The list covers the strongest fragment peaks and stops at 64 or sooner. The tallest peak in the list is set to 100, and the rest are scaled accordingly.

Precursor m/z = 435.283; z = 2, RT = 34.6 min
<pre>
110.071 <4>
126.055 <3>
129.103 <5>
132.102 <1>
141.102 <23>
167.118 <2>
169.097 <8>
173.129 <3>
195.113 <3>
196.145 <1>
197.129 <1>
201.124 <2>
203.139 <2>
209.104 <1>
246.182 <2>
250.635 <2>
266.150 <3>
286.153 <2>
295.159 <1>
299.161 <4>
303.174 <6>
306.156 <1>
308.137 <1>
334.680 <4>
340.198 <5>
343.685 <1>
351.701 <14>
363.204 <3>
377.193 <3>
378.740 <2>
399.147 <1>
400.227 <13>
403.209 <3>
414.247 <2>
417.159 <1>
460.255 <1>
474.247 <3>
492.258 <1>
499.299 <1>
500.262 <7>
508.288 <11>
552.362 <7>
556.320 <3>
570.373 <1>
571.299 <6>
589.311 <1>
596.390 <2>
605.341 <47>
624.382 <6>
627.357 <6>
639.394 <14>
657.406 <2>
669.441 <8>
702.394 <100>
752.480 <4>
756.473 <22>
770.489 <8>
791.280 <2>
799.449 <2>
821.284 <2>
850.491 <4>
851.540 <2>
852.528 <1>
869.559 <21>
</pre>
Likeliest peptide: LSGRPLKV
Est. probability: 90%
Other contenders: none close
Mods: none
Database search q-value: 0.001
Source protein: Heterogeneous nuclear ribonucleoprotein M (HNRNPM, P52272)
Measured neutral mass: 868.551 Da
Marked peaks: 756.473 y7; 869.559 prec; 669.441 y6; 624.382 b6; 752.480 b7; 173.129 a2; 596.390 a6; 201.124 b2; 378.740 y7^2; 246.182 y2; 414.247 b4
Further peaks fit a co-eluting peptide: APPPPAHAL [z=2] - 132.102 y1; 169.097 b2; 203.139 y2; 266.150 b3; 340.198 y3; 363.204 b4; 460.255 b5; 508.288 y5; 605.341 y6; 702.394 y7; 799.449 y8

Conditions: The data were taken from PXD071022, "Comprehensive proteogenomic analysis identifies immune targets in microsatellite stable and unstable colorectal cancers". Taxon: Homo sapiens. Sample conditions: material: primary tumor tissue (colon); clinical group: colorectal adenocarcinoma; extract: HLA class I peptides (W6/32 immunoprecipitation). The peptides were analyzed without enzymatic digestion. Acquired on Orbitrap Ascend.